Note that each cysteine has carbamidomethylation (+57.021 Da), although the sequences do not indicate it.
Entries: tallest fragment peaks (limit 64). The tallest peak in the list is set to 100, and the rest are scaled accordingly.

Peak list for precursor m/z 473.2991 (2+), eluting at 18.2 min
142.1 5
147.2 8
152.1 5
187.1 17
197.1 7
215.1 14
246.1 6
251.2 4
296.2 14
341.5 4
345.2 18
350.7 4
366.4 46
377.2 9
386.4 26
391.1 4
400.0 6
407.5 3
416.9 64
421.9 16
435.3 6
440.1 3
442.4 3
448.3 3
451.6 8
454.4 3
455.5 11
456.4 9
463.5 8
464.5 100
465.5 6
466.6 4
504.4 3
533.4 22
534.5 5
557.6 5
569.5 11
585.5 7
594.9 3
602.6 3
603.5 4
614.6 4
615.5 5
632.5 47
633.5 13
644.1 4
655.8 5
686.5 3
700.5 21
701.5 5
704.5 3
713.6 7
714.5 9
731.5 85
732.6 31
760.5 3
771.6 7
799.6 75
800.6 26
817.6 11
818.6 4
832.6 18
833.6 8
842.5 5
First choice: LTVVRMVK, 0.99
Formula: C42H80N12O10S; Monoisotopic mass: 944.5841 Da; Intensity explained: 73%; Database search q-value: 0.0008; Protein's organism: Bacillus subtilis
Fragment matches:
m/z 147.2: y1
m/z 187.1: a2
m/z 197.1: b2-H2O
m/z 215.1: b2
m/z 296.2: b3-H2O
m/z 366.4: y6++
m/z 377.2: y3
m/z 416.9: y7++
m/z 464.5: parent-H2O++
m/z 533.4: y4
m/z 534.5: y4 iso1
m/z 569.5: b5
m/z 632.5: y5
m/z 633.5: y5 iso1
m/z 700.5: b6
m/z 701.5: b6 iso1
m/z 714.5: y6-NH3
m/z 731.5: y6
m/z 732.6: y6 iso1
m/z 771.6: a7
m/z 799.6: b7
m/z 800.6: b7 iso1
m/z 832.6: y7
m/z 833.6: y7 iso1

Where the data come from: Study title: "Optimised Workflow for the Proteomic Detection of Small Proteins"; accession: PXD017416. Material from Bacillus subtilis subsp. subtilis str. 168 was analysed. Sample conditions: strain: 168 trp+; material: cells (intracellular proteins); extract: Lys-C digest; method: LTQ Orbitrap Elite, CID. The experiment used CID for fragmentation. The fragment scans are low resolution (about ±0.5 m/z).